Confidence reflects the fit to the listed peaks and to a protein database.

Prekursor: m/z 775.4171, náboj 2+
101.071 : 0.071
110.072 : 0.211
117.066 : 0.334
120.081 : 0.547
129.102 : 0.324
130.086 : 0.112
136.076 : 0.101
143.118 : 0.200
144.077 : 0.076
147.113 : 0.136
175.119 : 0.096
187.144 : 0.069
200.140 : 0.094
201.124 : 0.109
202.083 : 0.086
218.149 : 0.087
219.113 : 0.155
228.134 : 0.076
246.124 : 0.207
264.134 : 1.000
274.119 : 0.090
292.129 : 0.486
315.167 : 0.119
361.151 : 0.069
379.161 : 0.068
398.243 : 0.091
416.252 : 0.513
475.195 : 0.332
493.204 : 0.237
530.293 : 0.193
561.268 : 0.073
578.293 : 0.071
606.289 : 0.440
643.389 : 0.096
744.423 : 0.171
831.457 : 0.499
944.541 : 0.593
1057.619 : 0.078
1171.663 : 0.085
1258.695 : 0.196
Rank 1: (cam)-SFSNIISTLNPTAK
Confidence: favoured
Precursor neutral mass: 1548.820 Da
Fragment annotation: 117.066 [a1], 120.081 [Imm-F], 129.102 [y1-H2O], 130.086 [y1-NH3], 147.113 [y1], 200.140 [y2-H2O], 201.124 [y2-NH3], 202.083 [internal SN], 218.149 [y2], 228.134 [internal NI], 264.134 [a2], 274.119 [b2-H2O], 292.129 [b2], 315.167 [internal SNI], 361.151 [b3-H2O], 379.161 [b3], 398.243 [y4-H2O], 416.252 [y4], 475.195 [b4-H2O], 493.204 [b4], 530.293 [y5], 578.293 [a5], 606.289 [b5], 744.423 [y7], 831.457 [y8], 944.541 [y9], 1057.619 [y10], 1171.663 [y11], 1258.695 [y12]

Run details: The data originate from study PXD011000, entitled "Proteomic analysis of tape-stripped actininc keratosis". The sample derives from Homo sapiens. The sample: material: skin stratum corneum (tape strip); clinical group: actinic keratosis lesion. Proteins were digested with trypsin. The measurements used Q Exactive as the mass spectrometer and HCD for fragmentation.